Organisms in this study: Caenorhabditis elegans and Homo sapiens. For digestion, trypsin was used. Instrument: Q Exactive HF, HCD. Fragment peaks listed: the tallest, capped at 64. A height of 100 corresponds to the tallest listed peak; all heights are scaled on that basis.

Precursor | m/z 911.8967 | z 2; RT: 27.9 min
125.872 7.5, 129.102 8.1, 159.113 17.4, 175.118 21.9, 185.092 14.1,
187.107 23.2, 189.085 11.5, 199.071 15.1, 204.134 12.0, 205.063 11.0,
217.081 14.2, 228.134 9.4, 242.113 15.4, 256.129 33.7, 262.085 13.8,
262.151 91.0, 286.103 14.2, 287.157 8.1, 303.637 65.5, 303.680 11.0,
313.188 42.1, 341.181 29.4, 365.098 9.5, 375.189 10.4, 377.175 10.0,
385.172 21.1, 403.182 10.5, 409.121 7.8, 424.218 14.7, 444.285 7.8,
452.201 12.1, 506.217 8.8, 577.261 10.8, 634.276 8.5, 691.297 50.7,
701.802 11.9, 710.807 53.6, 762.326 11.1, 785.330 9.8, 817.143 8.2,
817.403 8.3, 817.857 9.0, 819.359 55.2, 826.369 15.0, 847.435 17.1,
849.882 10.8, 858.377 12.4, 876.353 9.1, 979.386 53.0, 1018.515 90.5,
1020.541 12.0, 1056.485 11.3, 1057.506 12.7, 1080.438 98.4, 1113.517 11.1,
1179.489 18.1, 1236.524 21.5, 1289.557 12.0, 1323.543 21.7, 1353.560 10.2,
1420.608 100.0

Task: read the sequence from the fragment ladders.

Since the precursor at m/z 911.8967 has charge 2+, its neutral mass is 1821.779 Da.

y ions read from the C-terminal end; the starting point is water plus a proton (19.018):
y1 175.118: +156.100 = R
y2 262.151: +87.033 = S
y3 377.175: +115.024 = D
y4 506.217: +129.042 = E
y5 577.261: +71.044 = A
y6 634.276: +57.015 = G
y7 691.297: +57.021 = G
y8 762.326: +71.029 = A
y9 819.359: +57.033 = G
y10 979.386: +160.027 = C(+57.02)
y11 1080.438: +101.052 = T
y12 1179.489: +99.051 = V
y13 1236.524: +57.035 = G
y14 1323.543: +87.019 = S
y15 1420.608: +97.065 = P
From the last y ion to the whole peptide (MH+): 402.18 = a stretch of undetermined residues

We read the b series from the N-terminus, starting from a proton (1.007):
b2 187.107: +186.100 = tentatively S + V, order unknown
b4 403.182: +216.075 = tentatively D + T, or E + S, order unknown

These steps get as far as [186.100 Da][216.075 Da]PSGVTC[+57.0215]GAGGAEDSR, leaving the gaps open.

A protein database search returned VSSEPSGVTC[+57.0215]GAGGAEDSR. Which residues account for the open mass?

The gap of 186.100 is VS, calculated 186.100.
The gap of 216.075 is SE, calculated 216.075.
Total: 1821.780 Da calculated, 1821.779 Da from the precursor.

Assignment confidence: 0.99
Identified fragments: 1420.608 -> y15, 1080.438 -> y11, 262.151 -> y2, 819.359 -> y9, 710.807 -> y15++, 979.386 -> y10, 691.297 -> y7, 256.129 -> b3-H2O, 341.181 -> internal-PSGV, 187.107 -> b2, 175.118 -> y1, 1323.543 -> y14, 1236.524 -> y13, 385.172 -> b4-H2O, 1179.489 -> y12, 159.113 -> a2, 242.113 -> internal-PSG, 199.071 -> internal-SE-H2O, 217.081 -> internal-SE, 185.092 -> internal-PS, 262.085 -> internal-TC[+57.0215], 701.802 -> y15-H2O++, 189.085 -> internal-SE-CO, 762.326 -> y8, 577.261 -> y5, 403.182 -> b4, 375.189 -> a4, 377.175 -> y3, 506.217 -> y4, 634.276 -> y6